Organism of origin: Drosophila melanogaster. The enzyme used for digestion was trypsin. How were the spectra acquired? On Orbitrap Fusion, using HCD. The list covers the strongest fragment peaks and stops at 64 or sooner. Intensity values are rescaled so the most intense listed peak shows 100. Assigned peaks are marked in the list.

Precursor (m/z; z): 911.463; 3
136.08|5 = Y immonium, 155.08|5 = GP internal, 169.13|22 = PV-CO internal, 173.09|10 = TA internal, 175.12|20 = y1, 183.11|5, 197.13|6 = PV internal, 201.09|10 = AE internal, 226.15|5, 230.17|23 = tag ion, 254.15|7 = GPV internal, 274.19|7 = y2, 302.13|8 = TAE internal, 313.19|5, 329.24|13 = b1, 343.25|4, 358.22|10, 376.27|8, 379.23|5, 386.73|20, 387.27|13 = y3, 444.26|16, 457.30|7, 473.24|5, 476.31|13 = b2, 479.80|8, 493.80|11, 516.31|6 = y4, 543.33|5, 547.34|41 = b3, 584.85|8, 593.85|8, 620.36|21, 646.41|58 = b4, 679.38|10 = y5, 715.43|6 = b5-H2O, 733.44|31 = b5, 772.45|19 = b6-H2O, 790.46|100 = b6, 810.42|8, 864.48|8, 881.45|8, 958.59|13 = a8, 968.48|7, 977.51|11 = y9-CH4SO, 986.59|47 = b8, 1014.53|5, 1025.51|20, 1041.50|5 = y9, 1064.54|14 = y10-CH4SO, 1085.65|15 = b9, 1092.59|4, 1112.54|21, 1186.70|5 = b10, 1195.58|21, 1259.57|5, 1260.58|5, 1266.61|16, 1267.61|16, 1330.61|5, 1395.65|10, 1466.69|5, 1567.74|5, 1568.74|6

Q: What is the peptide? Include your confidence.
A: (+229.16)-VFAVSGPVVTAEAM(+15.99)SGSAM(+15.99)YELVR
Reliability: 99%